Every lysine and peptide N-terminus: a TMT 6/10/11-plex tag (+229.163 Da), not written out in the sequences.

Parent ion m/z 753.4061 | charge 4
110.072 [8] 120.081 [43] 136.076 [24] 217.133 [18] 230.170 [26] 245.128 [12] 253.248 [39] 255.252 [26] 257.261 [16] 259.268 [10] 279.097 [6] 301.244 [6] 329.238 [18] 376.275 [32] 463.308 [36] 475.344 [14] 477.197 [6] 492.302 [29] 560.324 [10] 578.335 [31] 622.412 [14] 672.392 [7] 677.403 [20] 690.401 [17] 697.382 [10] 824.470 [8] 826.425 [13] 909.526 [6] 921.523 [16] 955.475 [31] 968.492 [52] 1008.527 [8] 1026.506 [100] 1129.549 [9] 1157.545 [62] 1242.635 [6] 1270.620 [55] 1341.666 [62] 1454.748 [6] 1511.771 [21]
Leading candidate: SATAHEEAMLAIGALAYATGTEFVK
Conf.: 99%
Modified residues: only the fixed ones; Molecular formula: C129[13C]8H218N30[15N]2O41S; Bonds covered: 14 of 24; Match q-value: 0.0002; Protein: Importin subunit beta-1 (KIW84_070679, A0A9D4ZUS0); Residues: 619-643; Precursor neutral mass: 3009.595 Da; Order not shown by the fragments: S1-A4, A14-T19, G20-E22
What each peak is: 1026.51 (b8) | 1157.55 (b9) | 1341.67 (b11) | 1270.62 (b10) | 120.08 (imm(F)) | 376.28 (y1) | 955.48 (b7) | 230.17 (intact tag) | 136.08 (imm(Y)) | 1511.77 (b13) | 622.41 (y3) | 475.34 (y2) | 826.43 (b6) | 697.38 (b5) | 560.32 (b4) | 1129.55 (a9) | 110.07 (imm(H)) | 909.53 (y6) | 1242.64 (a10) | 1454.75 (b12)

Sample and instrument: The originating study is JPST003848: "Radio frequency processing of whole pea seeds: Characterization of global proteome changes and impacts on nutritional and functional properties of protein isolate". The sample analysed here came from Lathyrus oleraceus subsp. oleraceus. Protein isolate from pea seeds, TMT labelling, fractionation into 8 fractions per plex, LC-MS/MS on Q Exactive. Conditions of this sample: material: seed protein isolate. enzyme=trypsin. The mass spectrometer used for acquisition was Q Exactive.